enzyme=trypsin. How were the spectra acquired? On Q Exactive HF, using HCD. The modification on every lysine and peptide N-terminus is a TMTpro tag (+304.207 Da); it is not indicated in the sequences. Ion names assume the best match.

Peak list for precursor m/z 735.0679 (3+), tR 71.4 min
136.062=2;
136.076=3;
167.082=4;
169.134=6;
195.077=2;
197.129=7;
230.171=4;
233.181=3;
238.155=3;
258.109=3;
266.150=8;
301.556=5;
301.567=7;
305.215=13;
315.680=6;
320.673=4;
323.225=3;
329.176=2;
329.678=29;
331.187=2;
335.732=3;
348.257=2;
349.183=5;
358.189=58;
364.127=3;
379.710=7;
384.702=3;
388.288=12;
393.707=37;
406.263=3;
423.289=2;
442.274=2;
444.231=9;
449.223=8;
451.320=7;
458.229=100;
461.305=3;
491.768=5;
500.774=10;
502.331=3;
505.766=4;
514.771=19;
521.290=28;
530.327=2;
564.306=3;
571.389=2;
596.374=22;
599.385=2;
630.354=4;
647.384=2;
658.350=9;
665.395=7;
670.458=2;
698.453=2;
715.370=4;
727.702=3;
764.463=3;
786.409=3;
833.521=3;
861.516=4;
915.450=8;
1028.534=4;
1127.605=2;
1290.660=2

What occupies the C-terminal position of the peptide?
V, valine.

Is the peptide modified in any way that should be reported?
Yes. To report: phosphorylation on S11.

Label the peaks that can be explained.
406.26 (b1 +T), 521.29 (b2 +D), 658.35 (b3 +H), 329.68 (b3 2+), 715.37 (b4 +G), 358.19 (b4 2+), 786.41 (b5 +A), 393.71 (b5 2+), 915.45 (b6 +E), 458.23 (b6 2+), 1028.53 (b7 +I), 514.77 (b7 2+), 1127.61 (b8 +V), 564.31 (b8 2+), 1290.66 (b9 +Y), 320.67 (b3-H2O 2+), 349.18 (b4-H2O 2+), 384.70 (b5-H2O 2+), 449.22 (b6-H2O 2+), 505.77 (b7-H2O 2+), 630.35 (a3), 169.13 (internal PV-CO), 197.13 (internal PV), 258.11 (internal GAE), 364.13 (internal S(ph)PV), 596.37 (internal YK), 136.08 (immonium Y), 305.22 (cleaved tag)

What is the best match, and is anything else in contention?
TDHGAEIVYKS(ph)PVV (confidence 0.85); TDHGAEIVY(ph)KSPVV (confidence 0.05)